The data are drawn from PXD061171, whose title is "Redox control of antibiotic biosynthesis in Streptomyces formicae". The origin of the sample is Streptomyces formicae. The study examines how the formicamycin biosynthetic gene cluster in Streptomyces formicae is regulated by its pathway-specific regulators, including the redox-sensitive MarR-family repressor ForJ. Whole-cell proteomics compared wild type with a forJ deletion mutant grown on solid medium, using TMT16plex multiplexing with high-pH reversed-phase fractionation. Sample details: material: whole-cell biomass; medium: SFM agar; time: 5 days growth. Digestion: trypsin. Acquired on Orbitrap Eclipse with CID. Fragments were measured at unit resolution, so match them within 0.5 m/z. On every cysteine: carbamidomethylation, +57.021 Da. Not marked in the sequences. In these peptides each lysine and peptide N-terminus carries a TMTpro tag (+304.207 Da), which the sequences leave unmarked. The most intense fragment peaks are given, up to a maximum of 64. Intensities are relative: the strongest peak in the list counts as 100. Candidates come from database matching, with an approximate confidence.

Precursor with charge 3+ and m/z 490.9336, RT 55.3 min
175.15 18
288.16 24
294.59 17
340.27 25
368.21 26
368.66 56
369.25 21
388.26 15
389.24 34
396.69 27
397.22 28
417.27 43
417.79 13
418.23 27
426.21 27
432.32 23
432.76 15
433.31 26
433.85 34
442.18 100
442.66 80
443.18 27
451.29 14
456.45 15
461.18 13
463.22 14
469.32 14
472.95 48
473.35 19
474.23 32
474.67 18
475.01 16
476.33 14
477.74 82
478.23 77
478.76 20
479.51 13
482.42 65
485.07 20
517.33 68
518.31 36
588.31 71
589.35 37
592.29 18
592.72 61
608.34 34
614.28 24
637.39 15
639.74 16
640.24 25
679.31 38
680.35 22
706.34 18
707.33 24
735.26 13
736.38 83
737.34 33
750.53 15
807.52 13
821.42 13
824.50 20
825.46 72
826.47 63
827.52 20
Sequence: SSEAGFAQTIR, 0.99
Mods: only the fixed ones
Precursor mass error: -0.6 ppm
Share of listed intensity explained: 41%
Cleavages seen: 8 of 10
Protein: Secreted subtilisin-like protease (KY5_1732, A0A291Q4P7)
Protein positions: 101-111
Species: Streptomyces formicae
Peptide ends: one end was not made by the enzyme
Stretches of unproven order: S1-E3
What each peak is: 442.18 is b6(2+), 736.38 is b5, 477.74 is b7(2+), 588.31 is y5, 517.33 is y4, 592.72 is b9(2+), 679.31 is b4, 589.35 is y5+i, 389.24 is y3, 608.34 is b3, 737.34 is b5+i, 397.22 is y7(2+), 368.21 is y6(2+), 288.16 is y2, 432.32 is y8(2+), 680.35 is b4+i, 485.07 is p-H2O(3+), 175.15 is y1, 294.59 is y5(2+), 451.29 is a2